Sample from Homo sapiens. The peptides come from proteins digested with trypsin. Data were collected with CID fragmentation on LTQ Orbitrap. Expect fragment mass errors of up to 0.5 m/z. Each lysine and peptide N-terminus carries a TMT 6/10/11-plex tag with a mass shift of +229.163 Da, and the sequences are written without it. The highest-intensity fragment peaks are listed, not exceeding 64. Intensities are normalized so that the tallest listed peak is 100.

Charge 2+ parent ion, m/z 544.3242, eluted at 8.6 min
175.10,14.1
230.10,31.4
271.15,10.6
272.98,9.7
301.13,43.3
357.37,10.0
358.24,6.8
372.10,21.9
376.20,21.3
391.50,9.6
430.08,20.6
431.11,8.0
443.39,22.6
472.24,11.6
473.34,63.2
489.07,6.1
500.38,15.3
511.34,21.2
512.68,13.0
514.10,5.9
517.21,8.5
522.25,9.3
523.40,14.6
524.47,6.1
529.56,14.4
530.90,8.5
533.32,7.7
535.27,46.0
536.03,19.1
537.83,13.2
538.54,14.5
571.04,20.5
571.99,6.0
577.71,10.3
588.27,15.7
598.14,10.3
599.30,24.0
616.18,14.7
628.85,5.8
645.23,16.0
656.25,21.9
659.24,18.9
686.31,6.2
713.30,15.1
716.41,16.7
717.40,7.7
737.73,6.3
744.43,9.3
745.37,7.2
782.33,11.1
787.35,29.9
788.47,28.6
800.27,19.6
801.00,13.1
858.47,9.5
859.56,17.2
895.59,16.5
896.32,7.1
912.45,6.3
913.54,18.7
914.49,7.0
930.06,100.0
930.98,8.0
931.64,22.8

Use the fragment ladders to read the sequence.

Converting the precursor at m/z 544.3242 (2+) to neutral mass gives 1086.634 Da.

Take water plus a proton (19.018) as the start and read the y series from the C-terminus:
y1 175.10: +156.08 = R
y(n) 489.07: +313.97 = a gap that may be Q + W (this step gives no order)
y(n) 588.27: +99.20 = V
y(n) 645.23: +56.96 = G
y(n) 716.41: +71.18 = A
y(n) 787.35: +70.94 = A
Spacing between the final y ion and MH+: 300.29 = A with the terminal +229.16

b fragments, read from the N-terminus, starting with one proton (1.007):
b1 301.13: +300.12 = A with the terminal +229.16
b2 372.10: +70.97 = A
b3 443.39: +71.29 = A
b4 500.38: +56.99 = G
b5 599.30: +98.92 = V
b6 656.25: +56.95 = G
b7 713.30: +57.05 = G
b8 800.27: +86.97 = S
b9 913.54: +113.27 = L/I
The last b ion falls 156.09 short of MH+ minus water, which corresponds to R

Match: AAAGVGGSLR, calculated mass 1086.635 Da. Note that the steps do not separate L from I.

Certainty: near certain, 99%
Annotation: y1 = 175.10, y5 = 489.07, y6 = 588.27, y7 = 645.23, y8 = 716.41, y9 = 787.35, b1 = 301.13, b2 = 372.10, b3 = 443.39, b4 = 500.38, b5 = 599.30, b6 = 656.25, b7 = 713.30, b8 = 800.27, b9 = 913.54, y2-NH3 = 271.15, b8-H2O = 782.33, a4 or y5-NH3 = 472.24, precursor-H2O++ = 535.27, y8 iso1 = 717.40, b9 iso1 = 914.49